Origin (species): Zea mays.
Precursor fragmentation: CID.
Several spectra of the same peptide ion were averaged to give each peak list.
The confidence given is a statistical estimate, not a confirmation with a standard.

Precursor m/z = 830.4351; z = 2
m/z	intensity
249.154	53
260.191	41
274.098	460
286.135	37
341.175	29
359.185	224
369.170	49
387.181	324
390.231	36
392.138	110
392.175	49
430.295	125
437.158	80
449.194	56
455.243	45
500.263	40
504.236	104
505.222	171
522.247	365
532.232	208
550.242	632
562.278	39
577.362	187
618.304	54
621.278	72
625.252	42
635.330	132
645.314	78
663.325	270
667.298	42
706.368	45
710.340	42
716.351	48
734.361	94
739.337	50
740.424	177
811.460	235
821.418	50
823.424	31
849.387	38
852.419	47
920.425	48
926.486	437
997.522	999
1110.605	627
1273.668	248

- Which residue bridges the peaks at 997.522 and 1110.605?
  A difference of 113.083 is observed; it matches leucine or isoleucine (L/I), residue mass 113.084.

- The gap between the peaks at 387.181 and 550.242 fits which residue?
  Gap of 163.061 observed, consistent with residue mass 163.063 for tyrosine (Y).

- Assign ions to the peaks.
  260.191 y2+ +LK, 430.295 y4+ +GL, 577.362 y5+ +F, 740.424 y6+ +Y, 811.460 y7+ +A, 926.486 y8+ +D, 997.522 y9+ +A, 1110.605 y10+ +I, 1273.668 y11+ +Y, 274.098 b3+ +TGD, 387.181 b4+ +L, 550.242 b5+ +Y, 663.325 b6+ +I, 734.361 b7+ +A, 849.387 b8+ +D, 920.425 b9+ +A, 369.170 b4-H2O+, 532.232 b5-H2O+, 645.314 b6-H2O+, 716.351 b7-H2O+, 359.185 a4+, 522.247 a5+, 635.330 a6+, 706.368 a7+, 821.418 precursor-H2O++, 286.135 internal GDL, 390.231 internal LYI, 392.175 internal DLY, 449.194 internal GDLY

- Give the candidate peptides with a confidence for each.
  TGDLYIADAYFGLLK
Certainty: 99%

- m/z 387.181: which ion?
  Ion b4+ is the peak at m/z 387.181: the first 4 residues (TGDL), charge 1+.

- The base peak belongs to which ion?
  m/z 997.522, ion y9+, the last 9 residues (ADAYFGLLK), charge 1+.

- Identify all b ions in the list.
  b3, b4, b5, b6, b7, b8 and b9.